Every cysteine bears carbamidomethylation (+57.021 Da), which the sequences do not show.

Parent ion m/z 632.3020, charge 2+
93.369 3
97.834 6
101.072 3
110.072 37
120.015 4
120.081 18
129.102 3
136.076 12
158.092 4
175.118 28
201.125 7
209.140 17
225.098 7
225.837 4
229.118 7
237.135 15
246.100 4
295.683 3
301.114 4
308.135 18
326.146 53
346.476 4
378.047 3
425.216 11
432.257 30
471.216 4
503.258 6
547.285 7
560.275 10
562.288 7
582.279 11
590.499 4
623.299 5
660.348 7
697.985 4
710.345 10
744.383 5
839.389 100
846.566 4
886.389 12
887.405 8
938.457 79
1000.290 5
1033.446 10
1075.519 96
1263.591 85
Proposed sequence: TSHVEYDSAVR
How sure: 0.99
Modified residues: none; Elemental formula: C53H82N16O20; Monoisotopic mass: 1262.5891 Da; Share of listed intensity explained: 80%; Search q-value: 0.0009; Protein's organism: Pseudomonas aeruginosa; Observed mass: 1262.589 Da; Order not fixed by the main ion series: T1-S2, S8-V10
Ions assigned: 175.118: y1; 432.257: y4; 547.285: y5; 710.345: y6; 839.389: y7; 938.457: y8; 1075.519: y9; 326.146: b3; 425.216: b4; 158.092: y1-NH3; 308.135: b3-H2O; 623.299: precursor-H2O++; 1263.591: precursor; 201.125: int. VE-CO; 209.140: int. HV-CO; 225.098: int. SH; 229.118: int. VE; 237.135: int. HV; 110.072: immonium H; 136.076: immonium Y

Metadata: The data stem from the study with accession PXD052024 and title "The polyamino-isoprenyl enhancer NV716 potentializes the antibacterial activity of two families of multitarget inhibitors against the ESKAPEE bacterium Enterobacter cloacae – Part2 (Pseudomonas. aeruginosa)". The sample comes from Pseudomonas aeruginosa BWHPSA046. Conditions of this sample: strain: PAO1; material: total cell lysate; extract: streptavidin enrichment of desthiobiotin-clicked proteins. Digested with trypsin. The spectra were recorded on Q Exactive Plus. Fragment peaks have been charge-reduced to 1+ wherever their charge could be determined.